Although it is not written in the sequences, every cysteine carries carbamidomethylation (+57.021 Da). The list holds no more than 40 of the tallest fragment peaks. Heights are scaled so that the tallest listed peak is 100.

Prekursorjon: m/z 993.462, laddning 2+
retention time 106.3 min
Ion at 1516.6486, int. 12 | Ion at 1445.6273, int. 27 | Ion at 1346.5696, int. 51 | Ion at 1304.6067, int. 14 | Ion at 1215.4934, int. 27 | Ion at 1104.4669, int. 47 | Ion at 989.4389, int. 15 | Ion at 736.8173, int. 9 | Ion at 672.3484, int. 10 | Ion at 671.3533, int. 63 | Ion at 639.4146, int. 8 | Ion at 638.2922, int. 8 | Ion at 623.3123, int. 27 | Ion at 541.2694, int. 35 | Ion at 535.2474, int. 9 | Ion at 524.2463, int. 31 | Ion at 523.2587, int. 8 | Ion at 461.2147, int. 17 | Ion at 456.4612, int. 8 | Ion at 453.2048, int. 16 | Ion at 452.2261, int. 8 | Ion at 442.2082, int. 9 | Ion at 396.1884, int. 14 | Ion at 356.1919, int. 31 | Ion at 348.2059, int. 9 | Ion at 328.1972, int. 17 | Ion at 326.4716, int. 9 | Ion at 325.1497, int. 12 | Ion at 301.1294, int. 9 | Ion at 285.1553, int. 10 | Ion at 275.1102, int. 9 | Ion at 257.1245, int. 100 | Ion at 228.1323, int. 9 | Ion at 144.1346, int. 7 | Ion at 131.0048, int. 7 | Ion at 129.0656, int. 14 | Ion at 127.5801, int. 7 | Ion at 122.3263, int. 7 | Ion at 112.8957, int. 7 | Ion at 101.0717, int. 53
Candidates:
* GAQVNAVNQN(deam)GCTPLHYAA: firm, 99%
Modified residues: deamidation on N10
Chemical formula: C83H128N26O29S
Calculated monoisotopic mass: 1984.9061 Da
Share of listed intensity explained: 78%
Source protein: 26S proteasome non-ATPase regulatory subunit 10 (PSMD10, O75832)
Protein positions: 96-114
Protein's organism: Homo sapiens
Precursor neutral mass: 1984.909 Da
Fragment assignments: 101.0717 = a2, 129.0656 = b2, 228.1323 = QV internal, 257.1245 = b3, 285.1553 = VNA internal, 301.1294 = HY internal, 328.1972 = a4, 356.1919 = b4, 452.2261 = b5-H2O, 453.2048 = b5-NH3, 461.2147 = y4, 523.2587 = b6-H2O, 524.2463 = b6-NH3, 541.2694 = b6, 623.3123 = b7-NH3, 671.3533 = y6, 989.4389 = y9, 1104.4669 = y10, 1215.4934 = y11-NH3, 1346.5696 = y12, 1445.6273 = y13

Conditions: This one is from Homo sapiens. Recorded for this sample: material: colorectal tissue, microdissected cells (FFPE); clinical group: normal mucosa. Fragmentation: HCD.